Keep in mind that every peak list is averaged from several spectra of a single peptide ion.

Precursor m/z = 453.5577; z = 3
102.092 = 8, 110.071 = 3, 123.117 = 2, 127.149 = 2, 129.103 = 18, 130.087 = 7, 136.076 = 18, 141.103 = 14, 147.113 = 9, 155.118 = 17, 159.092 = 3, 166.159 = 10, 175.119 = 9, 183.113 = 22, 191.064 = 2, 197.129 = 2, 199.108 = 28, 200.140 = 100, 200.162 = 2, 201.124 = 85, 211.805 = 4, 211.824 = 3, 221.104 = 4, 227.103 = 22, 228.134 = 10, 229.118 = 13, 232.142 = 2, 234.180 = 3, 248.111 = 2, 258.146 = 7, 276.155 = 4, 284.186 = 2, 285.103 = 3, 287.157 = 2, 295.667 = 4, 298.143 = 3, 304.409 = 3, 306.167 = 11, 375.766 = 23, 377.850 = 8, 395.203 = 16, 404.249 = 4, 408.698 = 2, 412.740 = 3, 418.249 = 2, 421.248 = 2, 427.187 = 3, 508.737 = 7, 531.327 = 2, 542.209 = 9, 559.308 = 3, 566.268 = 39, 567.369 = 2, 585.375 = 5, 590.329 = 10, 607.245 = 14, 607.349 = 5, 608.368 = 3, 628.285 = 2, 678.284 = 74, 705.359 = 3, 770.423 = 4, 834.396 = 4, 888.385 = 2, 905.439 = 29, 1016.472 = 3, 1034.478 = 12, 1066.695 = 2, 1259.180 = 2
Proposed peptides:
1. NIPEAEDWKEK - 99%
Mods: none | Chemical formula: C60H91N15O21 | Monoisotopic mass: 1357.6514 Da | Explained intensity: 39%
Marked peaks: 147.113 y1, 276.155 y2, 404.249 y3, 590.329 y4, 295.667 y4²⁺, 705.359 y5, 834.396 y6, 905.439 y7, 1034.478 y8, 566.268 y9²⁺, 377.850 y9³⁺, 228.134 b2, 129.103 y1-H2O, 130.087 y1-NH3, 258.146 y2-H2O, 287.157 y4-NH3²⁺, 408.698 y6-H2O²⁺, 1016.472 y8-H2O, 508.737 y8-H2O²⁺, 200.140 a2, 298.143 int(PEA), 427.187 int(PEAE), 542.209 int(PEAED), 159.092 imm(W)

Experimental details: Species of origin: Escherichia coli. Fragmented using HCD.